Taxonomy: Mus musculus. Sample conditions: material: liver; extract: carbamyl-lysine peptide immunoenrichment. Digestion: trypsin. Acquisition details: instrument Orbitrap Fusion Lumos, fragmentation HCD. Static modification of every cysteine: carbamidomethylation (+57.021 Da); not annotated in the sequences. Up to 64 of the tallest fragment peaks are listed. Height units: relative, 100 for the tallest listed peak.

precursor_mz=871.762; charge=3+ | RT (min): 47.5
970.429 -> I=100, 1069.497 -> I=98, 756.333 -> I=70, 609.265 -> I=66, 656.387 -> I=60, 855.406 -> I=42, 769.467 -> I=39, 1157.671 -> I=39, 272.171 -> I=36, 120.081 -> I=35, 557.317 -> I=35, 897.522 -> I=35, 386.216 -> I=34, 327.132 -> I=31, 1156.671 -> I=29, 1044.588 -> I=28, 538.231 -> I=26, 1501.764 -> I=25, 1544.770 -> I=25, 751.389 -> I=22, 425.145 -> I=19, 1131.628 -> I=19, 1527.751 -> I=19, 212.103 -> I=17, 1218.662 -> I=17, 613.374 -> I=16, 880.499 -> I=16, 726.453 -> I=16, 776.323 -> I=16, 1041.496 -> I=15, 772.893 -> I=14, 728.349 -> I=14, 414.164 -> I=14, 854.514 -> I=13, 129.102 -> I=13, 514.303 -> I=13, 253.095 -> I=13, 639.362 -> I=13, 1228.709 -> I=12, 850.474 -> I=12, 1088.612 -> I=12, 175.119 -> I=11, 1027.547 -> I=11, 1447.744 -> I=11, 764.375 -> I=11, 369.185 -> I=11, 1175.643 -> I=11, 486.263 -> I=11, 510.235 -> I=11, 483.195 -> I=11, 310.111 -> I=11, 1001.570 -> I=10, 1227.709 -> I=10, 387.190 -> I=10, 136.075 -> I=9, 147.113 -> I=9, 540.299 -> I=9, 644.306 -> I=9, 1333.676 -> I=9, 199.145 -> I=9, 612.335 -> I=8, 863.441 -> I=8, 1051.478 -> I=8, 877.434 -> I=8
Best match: DHGDLAFVDVPNDSSFQIVK(carb)NPR
Reliability: 90%
Mods: carbamylation on K20; Calculated monoisotopic mass: 2612.2619 Da; Explained intensity: 73%; Bonds covered: 21 of 22; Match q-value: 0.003; Species: Mus musculus; Stretches of unproven order: D1-H2
What each peak is: {"120.081": "Imm-F", "175.119": "y1", "212.103": "int PN", "253.095": "b2", "272.171": "y2", "310.111": "b3", "327.132": "int PND", "369.185": "y3-17", "386.216": "y3", "414.164": "int PNDS", "425.145": "b4", "510.235": "a5", "538.231": "b5", "540.299": "y4-17", "557.317": "y4", "609.265": "b6", "639.362": "y5-17", "656.387": "y5", "756.333": "b7", "764.375": "y13-17^2+", "769.467": "y6", "772.893": "y13^2+", "855.406": "b8", "880.499": "y7-17", "897.522": "y7", "970.429": "b9", "1041.496": "a10", "1044.588": "y8", "1051.478": "b10-18", "1069.497": "b10", "1131.628": "y9", "1218.662": "y10", "1333.676": "y11", "1447.744": "y12", "1527.751": "y13-17", "1544.770": "y13"}